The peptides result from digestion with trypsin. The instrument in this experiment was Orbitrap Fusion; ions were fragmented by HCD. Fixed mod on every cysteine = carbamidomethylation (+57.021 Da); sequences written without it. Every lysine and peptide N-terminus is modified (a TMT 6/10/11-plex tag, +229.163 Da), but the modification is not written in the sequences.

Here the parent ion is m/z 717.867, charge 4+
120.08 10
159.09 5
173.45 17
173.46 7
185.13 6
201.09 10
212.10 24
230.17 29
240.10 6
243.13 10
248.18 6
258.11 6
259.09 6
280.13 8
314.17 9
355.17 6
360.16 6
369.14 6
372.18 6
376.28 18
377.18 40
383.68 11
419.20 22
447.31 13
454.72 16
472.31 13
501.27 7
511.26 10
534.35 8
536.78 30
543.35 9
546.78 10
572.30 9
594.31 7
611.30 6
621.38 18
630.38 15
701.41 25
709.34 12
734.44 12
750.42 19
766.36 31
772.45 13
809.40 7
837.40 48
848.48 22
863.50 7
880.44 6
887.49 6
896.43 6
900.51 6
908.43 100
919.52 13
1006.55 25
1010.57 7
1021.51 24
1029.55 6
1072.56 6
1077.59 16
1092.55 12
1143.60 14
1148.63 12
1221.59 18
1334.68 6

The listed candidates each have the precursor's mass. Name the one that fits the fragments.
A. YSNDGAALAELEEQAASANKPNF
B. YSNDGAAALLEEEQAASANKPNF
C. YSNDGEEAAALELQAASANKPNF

Result: A, YSNDGAALAELEEQAASANKPNF.

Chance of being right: 0.99
Peak labels: 120.08 (imm. F) | 185.13 (int(AL)) | 201.09 (int(AE)) | 212.10 (int(PN)) | 230.17 (cleaved tag) | 240.10 (int(EQ-H2O)) | 243.13 (int(EL)) | 258.11 (int(EQ)) | 259.09 (int(EE)) | 280.13 (y2+) | 314.17 (int(LAE)) | 360.16 (y3-NH3+) | 372.18 (int(ELE)) | 377.18 (y3+) | 472.31 (int(NK)) | 543.35 (int(ANK)) | 594.31 (b3+) | 630.38 (int(SANK)) | 709.34 (b4+) | 734.44 (y4+) | 766.36 (b5+) | 809.40 (a6+) | 837.40 (b6+) | 848.48 (y5+) | 880.44 (y14-NH3++) | 908.43 (b7+) | 919.52 (y6+) | 1006.55 (y7+) | 1021.51 (b8+) | 1077.59 (y8+) | 1092.55 (b9+) | 1148.63 (y9+) | 1221.59 (b10+) | 1334.68 (b11+)